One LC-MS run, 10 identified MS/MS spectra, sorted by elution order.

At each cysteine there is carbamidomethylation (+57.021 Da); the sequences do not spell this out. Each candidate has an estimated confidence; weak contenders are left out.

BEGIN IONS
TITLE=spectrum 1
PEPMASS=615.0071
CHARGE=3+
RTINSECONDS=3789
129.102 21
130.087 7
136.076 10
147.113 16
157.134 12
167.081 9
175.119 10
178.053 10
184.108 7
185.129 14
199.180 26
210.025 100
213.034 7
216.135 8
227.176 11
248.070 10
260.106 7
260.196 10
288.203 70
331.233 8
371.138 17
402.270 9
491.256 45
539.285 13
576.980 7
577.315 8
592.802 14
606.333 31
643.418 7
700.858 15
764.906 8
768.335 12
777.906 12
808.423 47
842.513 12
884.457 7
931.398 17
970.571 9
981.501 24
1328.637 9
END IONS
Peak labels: 175.119 [y1]; 288.203 [y2]; 700.858 [y12^2]; 764.906 [y13^2]; 808.423 [y14^2]; 539.285 [y14^3]; 576.980 [y15^3]; 227.176 [b2]; 777.906 [b14^2]; 199.180 [a2]; 577.315 [y15^3 13C]
Rank 1: ILSKEEAVLRDNADLR at M+1
Chance of being right: 90%
Monoisotopic mass: 1841.0007 Da
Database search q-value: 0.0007
Source protein: Fumarylacetoacetase (NEMVEDRAFT_v1g241460, A7RY01)

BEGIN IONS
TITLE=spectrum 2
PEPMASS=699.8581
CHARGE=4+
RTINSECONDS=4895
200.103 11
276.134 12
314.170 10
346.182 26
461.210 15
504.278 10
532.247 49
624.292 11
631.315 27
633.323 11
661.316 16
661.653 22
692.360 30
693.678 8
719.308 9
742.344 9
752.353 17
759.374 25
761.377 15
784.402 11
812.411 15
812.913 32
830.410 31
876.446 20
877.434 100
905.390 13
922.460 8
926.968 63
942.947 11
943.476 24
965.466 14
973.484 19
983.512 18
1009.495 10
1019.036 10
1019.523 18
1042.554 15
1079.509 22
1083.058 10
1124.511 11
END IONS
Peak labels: 346.182 [y3]; 461.210 [y4]; 532.247 [y5]; 631.315 [y6]; 759.374 [y7]; 830.410 [y8]; 1042.554 [y10]; 692.360 [b12^2]; 784.402 [b14^2]; 812.913 [b15^2]; 877.434 [b16^2]; 926.968 [b17^2]; 983.512 [b18^2]; 1019.036 [b19^2]; 1083.058 [b20^2]; 742.344 [y7-17]; 200.103 [int. AQ]
Rank 1: RPDGNYSRPILNPSGEVIAQVADGNR at M+1
Chance of being right: 90%
Monoisotopic mass: 2794.4111 Da
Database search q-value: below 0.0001
Source protein: Aldehyde dehydrogenase domain-containing protein (NEMVEDRAFT_v1g235302, A7SDD6)

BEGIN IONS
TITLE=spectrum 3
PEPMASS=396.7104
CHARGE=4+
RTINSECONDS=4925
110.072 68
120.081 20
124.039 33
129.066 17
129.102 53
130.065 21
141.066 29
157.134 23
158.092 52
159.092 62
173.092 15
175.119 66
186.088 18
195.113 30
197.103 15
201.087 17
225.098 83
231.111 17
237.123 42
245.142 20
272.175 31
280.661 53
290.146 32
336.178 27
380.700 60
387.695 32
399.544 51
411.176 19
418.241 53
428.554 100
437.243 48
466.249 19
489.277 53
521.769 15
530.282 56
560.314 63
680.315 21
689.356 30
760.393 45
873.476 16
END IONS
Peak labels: 175.119 [y1]; 290.146 [y2]; 418.241 [y3]; 489.277 [y4]; 245.142 [y4^2]; 560.314 [y5]; 280.661 [y5^2]; 689.356 [y6]; 760.393 [y7]; 380.700 [y7^2]; 873.476 [y8]; 437.243 [y8^2]; 530.282 [y9^2]; 399.544 [y10^3]; 428.554 [y11^3]; 466.249 [y12^3]; 186.088 [b2]; 336.178 [y6-18^2]; 521.769 [y9-17^2]; 158.092 [a2]; 173.092 [int. AE-28]; 197.103 [int. SH-28]; 201.087 [int. AE]; 225.098 [int. SH]; 411.176 [int. SHW]; 110.072 [imm H]; 159.092 [imm W]
Rank 1: NALSHWLAEAAKDR at M+2
Chance of being right: 99%
Monoisotopic mass: 1580.8059 Da
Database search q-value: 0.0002
Source protein: Nuclear pore complex protein Nup98-Nup96 (NEMVEDRAFT_v1g103213, A7S3D3)

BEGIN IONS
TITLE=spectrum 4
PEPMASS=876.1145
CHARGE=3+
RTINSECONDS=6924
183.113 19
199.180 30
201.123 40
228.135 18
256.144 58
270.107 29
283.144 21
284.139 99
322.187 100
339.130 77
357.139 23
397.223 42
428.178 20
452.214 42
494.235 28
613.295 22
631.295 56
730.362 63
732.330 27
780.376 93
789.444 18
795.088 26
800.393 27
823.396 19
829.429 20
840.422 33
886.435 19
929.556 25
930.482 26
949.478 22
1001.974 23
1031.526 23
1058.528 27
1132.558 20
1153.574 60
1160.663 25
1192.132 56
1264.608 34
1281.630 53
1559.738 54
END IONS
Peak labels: 322.187 [y2]; 494.235 [y4]; 631.295 [y5]; 730.362 [y6]; 829.429 [y7]; 930.482 [y8]; 1031.526 [y9]; 1559.738 [y14]; 780.376 [y14^2]; 1001.974 [y18^2]; 1058.528 [y19^2]; 800.393 [y21^3]; 199.180 [a2]; 397.223 [int. IPW]; 428.178 [int. PTND]; 613.295 [int. PWLTD]
Rank 1: LIPWLTDNLPTNDTTTVVHGDFR at M+1
Chance of being right: 99%
Monoisotopic mass: 2624.3235 Da
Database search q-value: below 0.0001
Source protein: Acyl-CoA dehydrogenase family member 10 (NEMVEDRAFT_v1g102677, A7S305)

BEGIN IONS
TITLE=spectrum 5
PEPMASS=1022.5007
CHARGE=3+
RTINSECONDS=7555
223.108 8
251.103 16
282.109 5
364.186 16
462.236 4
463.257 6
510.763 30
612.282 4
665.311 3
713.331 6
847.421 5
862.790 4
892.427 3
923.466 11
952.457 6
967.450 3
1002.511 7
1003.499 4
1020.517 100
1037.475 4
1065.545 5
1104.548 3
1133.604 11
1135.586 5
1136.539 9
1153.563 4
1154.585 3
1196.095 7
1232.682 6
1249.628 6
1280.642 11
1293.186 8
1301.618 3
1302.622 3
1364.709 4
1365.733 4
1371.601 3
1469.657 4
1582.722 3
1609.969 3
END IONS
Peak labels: 612.282 [y5]; 713.331 [y6]; 923.466 [y8]; 462.236 [y8^2]; 1020.517 [y9]; 510.763 [y9^2]; 1133.604 [y10]; 1232.682 [y11]; 1301.618 [y23^2]; 251.103 [b2]; 364.186 [b3]; 463.257 [b4]; 665.311 [b6]; 1371.601 [b12]; 1002.511 [y9-18]; 1003.499 [y9-17]; 223.108 [a2]
Rank 1: SYIVSDMPSPMYKDFAVIPPLTCGTFK at M+1
Chance of being right: 90%
Monoisotopic mass: 3063.4796 Da
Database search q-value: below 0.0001
Source protein: JmjC domain-containing protein (NEMVEDRAFT_v1g172835, A7SPF6)

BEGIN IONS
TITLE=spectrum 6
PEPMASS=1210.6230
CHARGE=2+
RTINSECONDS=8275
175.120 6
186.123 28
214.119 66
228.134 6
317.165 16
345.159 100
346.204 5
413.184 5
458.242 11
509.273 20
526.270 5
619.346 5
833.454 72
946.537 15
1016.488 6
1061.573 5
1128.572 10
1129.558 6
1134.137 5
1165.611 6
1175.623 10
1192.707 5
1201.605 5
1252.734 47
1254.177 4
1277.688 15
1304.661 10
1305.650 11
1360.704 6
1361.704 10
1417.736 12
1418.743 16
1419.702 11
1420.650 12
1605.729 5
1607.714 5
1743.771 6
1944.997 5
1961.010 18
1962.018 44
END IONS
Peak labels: 346.204 [y3]; 509.273 [y4]; 833.454 [y7]; 946.537 [y8]; 1061.573 [y9]; 1175.623 [y10]; 1304.661 [y11]; 1417.736 [y12]; 1961.010 [y17]; 214.119 [b2]; 345.159 [b3]; 458.242 [b4]; 186.123 [a2]; 317.165 [a3]; 228.134 [int. NI]; 1418.743 [y12 13C]; 1962.018 [y17 13C]
Rank 1: NVMIPMTTILENDIPNIYQAK at M+2
Chance of being right: 98%
Monoisotopic mass: 2417.2335 Da
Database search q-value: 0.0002
Source protein: Rho GTPase-activating protein 44 (NEMVEDRAFT_v1g159777, A7RKJ0)

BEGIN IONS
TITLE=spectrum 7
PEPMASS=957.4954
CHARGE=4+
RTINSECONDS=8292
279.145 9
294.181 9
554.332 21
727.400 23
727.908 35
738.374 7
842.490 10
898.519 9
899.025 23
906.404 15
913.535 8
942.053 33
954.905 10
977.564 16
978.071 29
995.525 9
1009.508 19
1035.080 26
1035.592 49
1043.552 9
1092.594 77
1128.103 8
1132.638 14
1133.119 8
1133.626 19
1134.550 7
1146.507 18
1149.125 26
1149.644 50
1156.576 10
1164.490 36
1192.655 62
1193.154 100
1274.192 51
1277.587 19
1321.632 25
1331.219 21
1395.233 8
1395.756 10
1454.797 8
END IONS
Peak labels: 294.181 [y2]; 554.332 [y4]; 898.519 [y15^2]; 942.053 [y16^2]; 977.564 [y17^2]; 1035.080 [y18^2]; 1092.594 [y19^2]; 1149.125 [y20^2]; 1192.655 [y21^2]; 1274.192 [y22^2]; 1395.233 [y24^2]; 906.404 [b9]; 1164.490 [b11]; 1277.587 [b12]; 1146.507 [b11-18]; 899.025 [y15^2 13C]; 978.071 [y17^2 13C]; 1193.154 [y21^2 13C]
Rank 1: GFGCTGVQVEEIYSLDDASLENLRPVHGIIFLFK at M+3
Chance of being right: 90%
Monoisotopic mass: 3822.9291 Da
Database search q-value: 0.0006
Source protein: ubiquitinyl hydrolase 1 (NEMVEDRAFT_v1g125202, A7SNS9)

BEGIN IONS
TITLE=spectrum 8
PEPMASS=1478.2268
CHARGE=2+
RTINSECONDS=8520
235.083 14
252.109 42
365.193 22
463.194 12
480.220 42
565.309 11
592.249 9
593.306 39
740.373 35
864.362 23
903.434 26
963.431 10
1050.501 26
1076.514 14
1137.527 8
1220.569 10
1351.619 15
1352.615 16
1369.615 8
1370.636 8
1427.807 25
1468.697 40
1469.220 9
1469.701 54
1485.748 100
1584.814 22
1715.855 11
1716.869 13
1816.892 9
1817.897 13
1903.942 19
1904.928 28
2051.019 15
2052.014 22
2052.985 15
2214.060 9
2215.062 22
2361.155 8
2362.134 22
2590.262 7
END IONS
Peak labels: 592.249 [y5]; 864.362 [y8]; 963.431 [y9]; 1076.514 [y10]; 1485.748 [y14]; 1584.814 [y15]; 1715.855 [y16]; 1816.892 [y17]; 1903.942 [y18]; 2051.019 [y19]; 2214.060 [y20]; 2361.155 [y21]; 252.109 [b2]; 365.193 [b3]; 480.220 [b4]; 593.306 [b5]; 740.373 [b6]; 903.434 [b7]; 1050.501 [b8]; 1137.527 [b9]; 1369.615 [b11]; 1468.697 [b12]; 235.083 [b2-17]; 463.194 [b4-17]; 1220.569 [b10-18]; 1351.619 [b11-18]; 565.309 [a5]; 1352.615 [b11-18 13C]; 1469.701 [b12 13C]; 1716.869 [y16 13C]; 1817.897 [y17 13C]; 2052.014 [y19 13C]; 2215.062 [y20 13C]
Rank 1: NHLDIFYFSTMVPVNVLVSNAGNMDR at M+2
Chance of being right: 99%
Monoisotopic mass: 2952.4262 Da
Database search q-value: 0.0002
Source protein: AP complex subunit beta (NEMVEDRAFT_v1g190491, A7SJK8)

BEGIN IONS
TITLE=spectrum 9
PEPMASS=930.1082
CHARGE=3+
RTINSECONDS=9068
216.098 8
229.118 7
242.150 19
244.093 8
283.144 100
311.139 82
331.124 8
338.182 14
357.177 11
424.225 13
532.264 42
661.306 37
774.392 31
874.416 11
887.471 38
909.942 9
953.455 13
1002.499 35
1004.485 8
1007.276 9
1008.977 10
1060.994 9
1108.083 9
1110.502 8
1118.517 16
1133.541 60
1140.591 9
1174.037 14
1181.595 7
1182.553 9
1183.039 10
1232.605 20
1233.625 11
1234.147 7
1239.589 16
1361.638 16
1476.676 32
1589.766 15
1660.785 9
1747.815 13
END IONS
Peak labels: 338.182 [y2]; 532.264 [y4]; 661.306 [y5]; 774.392 [y6]; 887.471 [y7]; 1002.499 [y8]; 1133.541 [y9]; 1232.605 [y10]; 1361.638 [y11]; 1476.676 [y12]; 1589.766 [y13]; 1660.785 [y14]; 1747.815 [y15]; 874.416 [y15^2]; 909.942 [y16^2]; 953.455 [y17^2]; 1060.994 [y19^2]; 1118.517 [y20^2]; 1182.553 [y21^2]; 311.139 [b2]; 424.225 [b3]; 1008.977 [y18-17^2]; 1174.037 [y21-17^2]; 283.144 [a2]; 216.098 [int. SQ]; 229.118 [int. LD]; 242.150 [int. LQ]; 244.093 [int. QD]; 331.124 [int. QDS]; 357.177 [int. LQD]
Rank 1: FYLQDSQSASALDEVMDLLEGHYR at M+1
Chance of being right: 95%
Monoisotopic mass: 2786.2858 Da
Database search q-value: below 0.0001
Source protein: Tudor domain-containing protein (NEMVEDRAFT_v1g245679, A7SJJ0)

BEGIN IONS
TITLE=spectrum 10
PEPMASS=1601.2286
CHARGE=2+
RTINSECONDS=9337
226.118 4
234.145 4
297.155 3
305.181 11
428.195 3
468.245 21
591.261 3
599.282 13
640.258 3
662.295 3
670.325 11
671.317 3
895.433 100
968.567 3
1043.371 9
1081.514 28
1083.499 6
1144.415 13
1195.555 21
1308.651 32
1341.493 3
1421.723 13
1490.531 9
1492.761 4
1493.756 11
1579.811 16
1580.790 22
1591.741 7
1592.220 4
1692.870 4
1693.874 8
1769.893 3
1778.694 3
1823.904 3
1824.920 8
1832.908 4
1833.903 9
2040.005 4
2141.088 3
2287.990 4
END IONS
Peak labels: 234.145 [y2]; 305.181 [y3]; 468.245 [y4]; 599.282 [y5]; 670.325 [y6]; 895.433 [y8]; 1081.514 [y9]; 1195.555 [y10]; 1308.651 [y11]; 1421.723 [y12]; 1492.761 [y13]; 1692.870 [y15]; 1823.904 [y16]; 640.258 [b6-18]; 1043.371 [b9-17]; 1144.415 [b10-17]; 2287.990 [b20-17]; 226.118 [int. PQ]; 297.155 [int. PQA]; 428.195 [int. PQAM]; 591.261 [int. PQAMY]; 662.295 [int. PQAMYA]; 1493.756 [y13 13C]; 1693.874 [y15 13C]; 1824.920 [y16 13C]
Rank 1: QAIDDDCNQTSQMLSAILNWPQAMYASK at M+2
Chance of being right: 95%
Monoisotopic mass: 3198.4420 Da
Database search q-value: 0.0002
Source protein: Electron transfer flavoprotein subunit beta (NEMVEDRAFT_v1g192806, A7SRQ1)

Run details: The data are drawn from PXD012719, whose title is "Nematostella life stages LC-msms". Source species: Nematostella vectensis. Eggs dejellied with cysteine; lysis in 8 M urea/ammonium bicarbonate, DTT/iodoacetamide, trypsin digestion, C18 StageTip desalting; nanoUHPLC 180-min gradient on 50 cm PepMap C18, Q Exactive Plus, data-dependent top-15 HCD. Enzymatic digestion was performed using trypsin. The method of fragmentation was HCD.